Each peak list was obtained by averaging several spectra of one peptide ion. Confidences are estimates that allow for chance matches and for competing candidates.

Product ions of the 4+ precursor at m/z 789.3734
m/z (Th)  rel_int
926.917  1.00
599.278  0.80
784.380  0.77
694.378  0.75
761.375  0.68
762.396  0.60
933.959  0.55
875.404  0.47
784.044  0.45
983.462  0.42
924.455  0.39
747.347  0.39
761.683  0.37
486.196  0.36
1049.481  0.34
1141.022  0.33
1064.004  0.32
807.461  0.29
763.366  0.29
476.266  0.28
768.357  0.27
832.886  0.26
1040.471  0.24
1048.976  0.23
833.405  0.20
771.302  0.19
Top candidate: C(cam)PEVLFQPSMIGMEAAGIHETTYNSIMK, very likely
PTMs: carbamidomethylation on C1
Formula: C137H216N34O43S4
Annotated peaks: 926.917 y17^2 | 599.278 b5 | 983.462 y18^2 | 486.196 b4 | 1049.481 y19^2 iso1 | 1141.022 y21^2 | 768.357 y14^2 | 832.886 y15^2 | 1040.471 b9-H2O | 1048.976 y19^2

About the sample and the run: This sample is of Zea mays origin. Fragmentation type: CID.